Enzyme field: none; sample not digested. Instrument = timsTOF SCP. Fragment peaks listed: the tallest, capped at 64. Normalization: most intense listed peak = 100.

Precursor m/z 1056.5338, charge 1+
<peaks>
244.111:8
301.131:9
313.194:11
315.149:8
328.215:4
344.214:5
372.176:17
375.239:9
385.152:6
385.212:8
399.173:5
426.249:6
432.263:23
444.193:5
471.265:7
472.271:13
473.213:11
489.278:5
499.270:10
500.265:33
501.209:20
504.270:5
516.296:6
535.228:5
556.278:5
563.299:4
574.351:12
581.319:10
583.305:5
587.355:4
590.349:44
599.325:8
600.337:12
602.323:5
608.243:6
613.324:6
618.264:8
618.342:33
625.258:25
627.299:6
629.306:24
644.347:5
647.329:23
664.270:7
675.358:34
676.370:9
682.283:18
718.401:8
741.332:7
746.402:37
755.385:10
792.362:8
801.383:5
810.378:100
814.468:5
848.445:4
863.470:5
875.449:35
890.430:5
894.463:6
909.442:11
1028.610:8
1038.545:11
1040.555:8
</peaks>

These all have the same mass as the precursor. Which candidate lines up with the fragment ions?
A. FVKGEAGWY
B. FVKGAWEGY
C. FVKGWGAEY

C
Per candidate, the matched b and y ions number 7 for A, 7 for B and 10 for C.

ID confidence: 99%
Identified fragments: int GW 244.11, int GWG 301.13, int WGA 315.15, b3 375.24, b4 432.26, int WGAE 444.19, int VKGW 471.27, a5 590.35, b5-H2O 600.34, b5 618.34, y5 625.26, y6-H2O 664.27, b6 675.36, b6+i 676.37, y6 682.28, a7 718.40, b7 746.40, y7-H2O 792.36, y7 810.38, b8 875.45, y8 909.44